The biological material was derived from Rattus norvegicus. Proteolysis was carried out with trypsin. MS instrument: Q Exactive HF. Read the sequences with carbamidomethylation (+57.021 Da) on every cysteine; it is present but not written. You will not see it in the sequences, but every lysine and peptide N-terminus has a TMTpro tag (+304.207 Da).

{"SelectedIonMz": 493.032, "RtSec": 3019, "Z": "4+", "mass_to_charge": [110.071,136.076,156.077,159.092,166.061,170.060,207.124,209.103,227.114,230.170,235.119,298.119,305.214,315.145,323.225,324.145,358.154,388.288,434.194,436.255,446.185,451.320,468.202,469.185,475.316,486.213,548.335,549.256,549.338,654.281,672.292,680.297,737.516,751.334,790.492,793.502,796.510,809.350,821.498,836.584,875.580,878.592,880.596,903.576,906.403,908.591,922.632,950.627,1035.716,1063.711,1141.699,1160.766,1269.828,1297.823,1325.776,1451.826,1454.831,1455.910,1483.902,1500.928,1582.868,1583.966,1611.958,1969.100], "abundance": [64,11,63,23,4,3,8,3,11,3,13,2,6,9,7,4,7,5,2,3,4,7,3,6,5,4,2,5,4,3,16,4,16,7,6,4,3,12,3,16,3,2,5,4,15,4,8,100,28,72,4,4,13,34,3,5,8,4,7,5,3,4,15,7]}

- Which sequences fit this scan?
  KVNIPHWQMAH
Assignment confidence: confident

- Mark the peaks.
  110.071: imm H, 156.077: y1, 159.092: imm W, 207.124: int PH-28, 209.103: y2-18, 227.114: y2, 235.119: int PH, 305.214: cleaved tag, 315.145: int WQ, 324.145: int HW, 358.154: y3, 446.185: int WQM, 468.202: y4-18, 469.185: y4-17, 486.213: y4, 549.256: int PHWQ, 672.292: y5, 680.297: int PHWQM, 737.516: b1, 751.334: int PHWQMA, 809.350: y6, 836.584: b2, 906.403: y7, 922.632: a3, 950.627: b3, 1035.716: a4, 1063.711: b4, 1160.766: b5, 1269.828: a6, 1297.823: b6, 1455.910: a7, 1483.902: b7, 1583.966: a8, 1611.958: b8, 1969.100: p